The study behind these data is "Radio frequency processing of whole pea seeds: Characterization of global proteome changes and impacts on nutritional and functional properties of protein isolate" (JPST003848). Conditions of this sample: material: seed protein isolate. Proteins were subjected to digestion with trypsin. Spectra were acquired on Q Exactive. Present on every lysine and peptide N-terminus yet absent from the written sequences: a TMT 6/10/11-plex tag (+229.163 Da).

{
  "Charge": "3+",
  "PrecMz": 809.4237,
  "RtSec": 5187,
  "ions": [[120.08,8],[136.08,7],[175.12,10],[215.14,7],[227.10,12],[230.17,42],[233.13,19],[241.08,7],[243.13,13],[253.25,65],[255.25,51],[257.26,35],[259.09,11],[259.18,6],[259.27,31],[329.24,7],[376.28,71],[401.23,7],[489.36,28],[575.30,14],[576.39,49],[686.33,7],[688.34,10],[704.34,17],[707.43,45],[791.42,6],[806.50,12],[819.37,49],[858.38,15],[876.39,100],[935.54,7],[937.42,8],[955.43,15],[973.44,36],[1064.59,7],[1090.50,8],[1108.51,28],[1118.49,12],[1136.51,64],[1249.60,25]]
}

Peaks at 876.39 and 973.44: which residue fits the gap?
The residue mass of proline (P) is 97.05, which matches the gap of 97.05.

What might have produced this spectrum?
1) GNSSEDGPYLLEEVMSLK, near certain

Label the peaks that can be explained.
imm. Y (136.08); internal LE-CO (215.14); tag ion (230.17); internal EE-H2O (241.08); internal LE (243.13); internal EE (259.09); y1 (376.28); b2 (401.23); y2 (489.36); b4 (575.30); y3 (576.39); b5-H2O (686.33); b5 (704.34); y4 (707.43); y5 (806.50); b6 (819.37); b7-H2O (858.38); b7 (876.39); y6 (935.54); b8-H2O (955.43); b8 (973.44); y7 (1064.59); a9 (1108.51); b9-H2O (1118.49); b9 (1136.51); b10 (1249.60)

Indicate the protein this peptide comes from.
Plant UBX domain-containing protein 1 (KIW84_012161, A0A9D5BGV7, Pisum sativum), residues 180 to 197.

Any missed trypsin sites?
Zero missed sites.

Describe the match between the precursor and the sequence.
The expected m/z is 809.4224, making the error +1.7 ppm.

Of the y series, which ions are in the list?
y1, y2, y3, y4, y5, y6 and y7.